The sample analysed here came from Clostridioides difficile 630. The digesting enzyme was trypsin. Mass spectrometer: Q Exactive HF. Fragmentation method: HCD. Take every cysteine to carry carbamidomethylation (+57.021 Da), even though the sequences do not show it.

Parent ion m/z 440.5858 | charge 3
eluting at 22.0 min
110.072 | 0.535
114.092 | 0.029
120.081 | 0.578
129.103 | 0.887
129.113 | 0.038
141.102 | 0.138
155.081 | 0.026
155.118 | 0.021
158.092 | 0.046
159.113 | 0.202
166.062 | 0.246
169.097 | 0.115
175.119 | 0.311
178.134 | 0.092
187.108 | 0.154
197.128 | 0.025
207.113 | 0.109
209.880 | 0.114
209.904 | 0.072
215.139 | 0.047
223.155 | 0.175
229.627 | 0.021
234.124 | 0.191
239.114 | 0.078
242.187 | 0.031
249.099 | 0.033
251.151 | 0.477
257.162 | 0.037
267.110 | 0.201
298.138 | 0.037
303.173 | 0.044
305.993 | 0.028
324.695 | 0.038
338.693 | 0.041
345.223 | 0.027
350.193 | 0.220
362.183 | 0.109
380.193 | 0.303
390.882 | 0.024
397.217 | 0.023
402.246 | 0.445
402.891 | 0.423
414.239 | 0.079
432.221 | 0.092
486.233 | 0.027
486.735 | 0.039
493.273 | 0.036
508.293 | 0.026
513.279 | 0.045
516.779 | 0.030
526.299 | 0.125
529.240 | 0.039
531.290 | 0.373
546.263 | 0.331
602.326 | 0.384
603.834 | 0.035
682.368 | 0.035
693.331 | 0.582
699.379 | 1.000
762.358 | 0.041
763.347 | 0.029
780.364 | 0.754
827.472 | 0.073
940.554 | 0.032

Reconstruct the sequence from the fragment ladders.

At charge 3+, a precursor m/z of 440.5858 gives a neutral mass of 1318.736 Da.

y series, C-terminal residue first, counted from water plus a proton (19.018):
y1 175.119: +156.101 = R
y3 345.223: +170.104 = a gap (could be A + V, or G + L/I, in either order)
y4 402.246: +57.023 = G
y5 531.290: +129.044 = E
y6 602.326: +71.036 = A
y7 699.379: +97.053 = P
y8 827.472: +128.093 = K
y9 940.554: +113.082 = L/I
From the final y ion to the whole peptide (MH+): 379.19 = a stretch of undetermined residues

Stepping through the b ions from the N-terminus, beginning from a proton (1.007):
b2 251.151: +250.144 = a gap (could be H + L/I, in either order)
b3 380.193: +129.042 = E
b4 493.273: +113.080 = L/I

These steps get as far as [250.144]ELKPAEG[170.104]R, leaving the gaps open. L stands for leucine or isoleucine, which have the same mass.

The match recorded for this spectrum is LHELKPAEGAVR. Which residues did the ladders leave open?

LH weighs 250.143, for the gap of 250.144.
AV weighs 170.106, for the gap of 170.104.
Whole peptide: calculated 1318.736 Da, measured 1318.736.

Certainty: confident, 99%
Annotated peaks:
699.379  y(7)
110.072  immonium H
251.151  b(2)
402.246  y(4)
402.891  y(11)+++
602.326  y(6)
531.290  y(5)
175.119  y(1)
380.193  b(3)
350.193  y(7)++
267.110  internal HE
223.155  a(2)
141.102  internal PA-CO
526.299  y(10)-H2O++
169.097  internal PA
362.183  b(3)-H2O
414.239  y(8)++
239.114  internal HE-CO
827.472  y(8)
158.092  y(1)-NH3
513.279  y(5)-H2O
129.113  immonium R
298.138  internal PAE
257.162  y(2)-NH3
493.273  b(4)
603.834  y(11)++
249.099  internal HE-H2O
940.554  y(9)
242.187  internal LK
345.223  y(3)